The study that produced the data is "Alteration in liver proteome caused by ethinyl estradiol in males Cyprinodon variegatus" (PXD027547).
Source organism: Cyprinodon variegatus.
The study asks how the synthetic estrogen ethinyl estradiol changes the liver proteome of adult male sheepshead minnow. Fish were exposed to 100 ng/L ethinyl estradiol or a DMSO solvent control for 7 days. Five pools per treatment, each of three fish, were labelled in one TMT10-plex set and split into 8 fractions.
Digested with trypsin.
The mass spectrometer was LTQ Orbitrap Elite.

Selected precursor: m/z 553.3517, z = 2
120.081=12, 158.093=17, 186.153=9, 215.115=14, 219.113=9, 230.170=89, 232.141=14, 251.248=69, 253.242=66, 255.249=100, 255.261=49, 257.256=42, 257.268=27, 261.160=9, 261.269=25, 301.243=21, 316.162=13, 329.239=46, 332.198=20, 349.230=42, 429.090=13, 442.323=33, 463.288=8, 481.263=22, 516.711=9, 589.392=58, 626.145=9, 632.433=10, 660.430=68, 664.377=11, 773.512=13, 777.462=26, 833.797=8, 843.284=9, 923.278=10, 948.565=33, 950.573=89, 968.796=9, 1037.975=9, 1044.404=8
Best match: [+229.1629]-VLFALTGR, 0.99
Modifications: a TMT 6/10/11-plex tag on the N-terminus
Bonds covered: 6 of 7
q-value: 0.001
Precursor neutral mass: 1104.689 Da
Matched peaks:
232.141  y2
664.377  y6
777.462  y7
329.239  b1
442.323  b2
589.392  b3
660.430  b4
773.512  b5
158.093  y1-NH3
215.115  y2-NH3
316.162  y3-NH3
301.243  a1
632.433  a4
332.198  int(LFA)
120.081  imm(F)
230.170  cleaved tag